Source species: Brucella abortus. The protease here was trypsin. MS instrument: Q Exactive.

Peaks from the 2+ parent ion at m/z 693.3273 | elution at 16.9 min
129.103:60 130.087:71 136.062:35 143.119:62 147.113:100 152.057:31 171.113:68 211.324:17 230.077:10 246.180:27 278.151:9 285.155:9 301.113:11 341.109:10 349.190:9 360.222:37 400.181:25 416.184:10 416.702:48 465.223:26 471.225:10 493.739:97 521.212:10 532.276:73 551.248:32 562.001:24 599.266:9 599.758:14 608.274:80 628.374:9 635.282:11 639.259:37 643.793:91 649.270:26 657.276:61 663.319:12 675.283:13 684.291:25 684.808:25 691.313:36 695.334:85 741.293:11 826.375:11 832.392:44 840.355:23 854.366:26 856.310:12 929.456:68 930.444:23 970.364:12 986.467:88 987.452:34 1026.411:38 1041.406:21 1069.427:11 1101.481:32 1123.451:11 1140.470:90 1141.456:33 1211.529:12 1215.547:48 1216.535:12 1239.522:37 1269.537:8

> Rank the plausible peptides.
VANDGPHYGDNVK
Estimated probability: 99%

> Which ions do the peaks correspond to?
  129.103 y1-18
  130.087 y1-17
  143.119 a2
  147.113 y1
  171.113 b2
  230.077 internal-ND
  246.180 y2
  285.155 b3
  301.113 internal-AND
  360.222 y3
  400.181 b4
  416.702 y7^2+
  465.223 y8^2+
  493.739 y9^2+
  532.276 y5
  551.248 y10^2+
  599.266 y11-18^2+
  599.758 y11-17^2+
  608.274 y11^2+
  635.282 y12-17^2+
  643.793 y12^2+
  663.319 a7
  684.808 precursor-17^2+
  691.313 b7
  695.334 y6
  832.392 y7
  854.366 b8
  929.456 y8
  986.467 y9
  1026.411 b10
  1101.481 y10
  1123.451 b11-17
  1140.470 b11
  1215.547 y11
  1239.522 b12
  1269.537 y12-17

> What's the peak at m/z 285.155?
Peak m/z 285.155 -> b3: the first 3 residues (VAN), charge 1+.

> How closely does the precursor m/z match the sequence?
From the calculated m/z, 693.3258, an error of +2.1 ppm follows.

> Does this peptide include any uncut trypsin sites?
No missed cleavages.

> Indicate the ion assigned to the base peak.
Assignment for m/z 147.113: y1, i.e. the last residue (K), charge 1+.